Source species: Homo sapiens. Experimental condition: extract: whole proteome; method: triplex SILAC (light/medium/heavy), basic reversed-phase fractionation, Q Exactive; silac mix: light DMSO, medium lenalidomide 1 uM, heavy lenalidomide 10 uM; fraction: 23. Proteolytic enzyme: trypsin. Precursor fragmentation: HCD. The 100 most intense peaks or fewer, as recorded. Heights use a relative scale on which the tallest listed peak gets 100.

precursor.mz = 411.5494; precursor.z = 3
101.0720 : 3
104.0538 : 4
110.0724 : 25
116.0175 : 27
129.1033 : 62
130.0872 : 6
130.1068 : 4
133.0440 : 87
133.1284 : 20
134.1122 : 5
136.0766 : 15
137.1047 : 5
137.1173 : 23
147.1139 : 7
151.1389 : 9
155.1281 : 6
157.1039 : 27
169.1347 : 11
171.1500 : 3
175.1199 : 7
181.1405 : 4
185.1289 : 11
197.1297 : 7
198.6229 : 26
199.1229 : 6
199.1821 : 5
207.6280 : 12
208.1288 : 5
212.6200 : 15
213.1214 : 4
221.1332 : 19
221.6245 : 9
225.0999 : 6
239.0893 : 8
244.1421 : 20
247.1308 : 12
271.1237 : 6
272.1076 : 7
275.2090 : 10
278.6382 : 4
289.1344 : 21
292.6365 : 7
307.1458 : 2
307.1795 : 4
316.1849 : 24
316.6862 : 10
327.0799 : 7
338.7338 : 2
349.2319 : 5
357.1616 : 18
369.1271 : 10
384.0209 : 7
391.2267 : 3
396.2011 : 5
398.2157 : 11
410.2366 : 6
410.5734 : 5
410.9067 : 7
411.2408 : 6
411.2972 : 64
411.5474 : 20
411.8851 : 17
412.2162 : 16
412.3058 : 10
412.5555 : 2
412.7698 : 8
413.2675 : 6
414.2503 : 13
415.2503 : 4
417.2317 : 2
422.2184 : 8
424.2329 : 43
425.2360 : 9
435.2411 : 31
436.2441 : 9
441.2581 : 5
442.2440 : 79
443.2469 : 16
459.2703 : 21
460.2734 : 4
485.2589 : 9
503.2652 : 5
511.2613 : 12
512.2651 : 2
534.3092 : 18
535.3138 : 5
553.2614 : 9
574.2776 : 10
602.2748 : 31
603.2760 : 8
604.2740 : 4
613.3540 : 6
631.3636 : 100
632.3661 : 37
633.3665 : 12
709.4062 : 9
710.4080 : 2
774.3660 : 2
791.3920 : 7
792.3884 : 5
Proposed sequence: RSPTC[Carbamidomethyl]PVC[Carbamidomethyl]KK (confidence 99%)
Calculated monoisotopic mass: 1231.6165 Da | Mass error: +8.0 ppm | Protein match: Zinc finger protein 296 (ZNF296, Q8WUU4) | Protein positions: 229-238
Peak identities: 129.1033 y1-H2O, 130.0872 y1-NH3, 130.1068 y1-H2O M+1, 133.0440 immonium C(cam), 147.1139 y1, 212.6200 b4-H2O²⁺, 213.1214 b4-H2O²⁺ M+1, 221.6245 b4²⁺, 244.1421 b2, 275.2090 y2, 292.6365 b5-H2O²⁺, 316.1849 y5²⁺, 316.6862 y5²⁺ M+1, 357.1616 int(C[Carbamidomethyl]PV), 396.2011 y6²⁺, 411.5474 precursor³⁺, 411.8851 precursor³⁺ M+1, 412.2162 precursor³⁺ M+2, 414.2503 a4, 415.2503 a4 M+1, 417.2317 y3-H2O, 424.2329 b4-H2O, 425.2360 b4-H2O M+1, 435.2411 y3, 436.2441 y3 M+1, 442.2440 b4, 443.2469 b4 M+1, 485.2589 int(PVC[Carbamidomethyl]K), 534.3092 y4, 535.3138 y4 M+1, 574.2776 a5, 602.2748 b5, 603.2760 b5 M+1, 604.2740 b5 M+2, 631.3636 y5, 632.3661 y5 M+1, 633.3665 y5 M+2, 774.3660 y6-NH3, 791.3920 y6, 792.3884 y6 M+1